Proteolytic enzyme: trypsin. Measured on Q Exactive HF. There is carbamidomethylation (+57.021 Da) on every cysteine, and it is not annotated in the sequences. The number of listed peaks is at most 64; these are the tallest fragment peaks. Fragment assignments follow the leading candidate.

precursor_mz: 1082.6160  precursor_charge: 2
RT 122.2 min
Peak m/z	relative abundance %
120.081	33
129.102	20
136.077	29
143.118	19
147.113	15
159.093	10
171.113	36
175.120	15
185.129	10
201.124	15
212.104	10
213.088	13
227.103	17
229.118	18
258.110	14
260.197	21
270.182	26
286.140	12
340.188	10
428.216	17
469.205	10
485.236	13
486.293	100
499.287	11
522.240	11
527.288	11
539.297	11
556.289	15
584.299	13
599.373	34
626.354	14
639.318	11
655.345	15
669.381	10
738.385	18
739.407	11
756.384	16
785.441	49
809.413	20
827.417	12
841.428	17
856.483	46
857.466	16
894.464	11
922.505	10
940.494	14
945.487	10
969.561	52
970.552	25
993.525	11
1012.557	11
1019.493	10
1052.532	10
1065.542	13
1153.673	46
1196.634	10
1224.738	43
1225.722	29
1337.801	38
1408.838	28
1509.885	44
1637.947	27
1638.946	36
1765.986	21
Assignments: 147.113 -> y1 +K, 260.197 -> y2 +L, 486.293 -> y4 +PE, 599.373 -> y5 +L, 785.441 -> y7 +GE, 856.483 -> y8 +A, 969.561 -> y9 +L, 1153.673 -> y11 +AI, 1224.738 -> y12 +A, 1337.801 -> y13 +L, 1408.838 -> y14 +A, 1509.885 -> y15 +T, 1637.947 -> y17 +GA, 1765.986 -> y19 +GA, 171.113 -> b2 +AV, 270.182 -> b3 +V, 527.288 -> b6 +EGA, 584.299 -> b7 +G, 655.345 -> b8 +A, 756.384 -> b9 +T, 827.417 -> b10 +A, 940.494 -> b11 +L, 129.102 -> y1-H2O, 738.385 -> b9-H2O, 809.413 -> b10-H2O, 922.505 -> b11-H2O, 993.525 -> b12-H2O, 143.118 -> a2, 499.287 -> a6, 185.129 -> internal AL, 201.124 -> internal VE-CO, 227.103 -> internal PE, 229.118 -> internal VE, 258.110 -> internal EGA, 286.140 -> internal VEG, 340.188 -> internal ELP, 1638.946 -> y17 iso1
Proposed peptide: AVVEGAGATALAAILAGELPELK (99%)
Modifications: none; Formula: C97H166N24O31; Calculated mass: 2163.2151 Da; Precursor mass error: +1.1 ppm; Bond coverage: 17 of 22; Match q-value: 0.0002; Measured neutral mass: 2163.217 Da; Stretches of unproven order: A1-V2, G5-A6, A13-I14, G17-E18, P20-E21